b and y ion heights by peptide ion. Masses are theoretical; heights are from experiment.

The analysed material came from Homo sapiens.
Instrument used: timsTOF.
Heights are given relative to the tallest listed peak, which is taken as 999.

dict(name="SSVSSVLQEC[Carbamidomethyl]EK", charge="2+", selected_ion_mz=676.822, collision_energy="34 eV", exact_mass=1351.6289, mz=np.array([274.140,276.155,361.172,436.186,448.204,565.229,660.356,693.287,806.371,905.440,992.472,1079.504,1178.572]), I=np.array([703,671,783,616,751,567,344,999,751,431,751,655,328]), ion=["b3","y2","b4","y3","b5","y4","b7","y5","y6","y7","y8","y9","y10"])

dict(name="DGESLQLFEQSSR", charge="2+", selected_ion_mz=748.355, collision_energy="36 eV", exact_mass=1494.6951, mz=np.array([262.151,302.098,349.183,389.130,477.242,502.214,606.284,630.273,743.357,753.353,866.437,890.425,994.495,1019.468,1107.579,1147.527,1194.611,1321.591]), I=np.array([730,645,753,238,845,461,761,676,884,561,446,315,223,369,999,223,277,269]), ion=["y2","b3","y3","b4","y4","b5","y5","b6","b7","y6","y7","b8","y8","b9","y9","b10","y10","b12"])

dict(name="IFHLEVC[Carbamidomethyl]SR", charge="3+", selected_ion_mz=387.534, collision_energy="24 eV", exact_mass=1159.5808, mz=np.array([398.219,422.182,450.721,511.303,521.250,524.256,650.293,763.377]), I=np.array([610,424,831,318,398,999,716,521]), ion=["b3","y3","y7^2","b4","y4","y8^2","y5","y6"])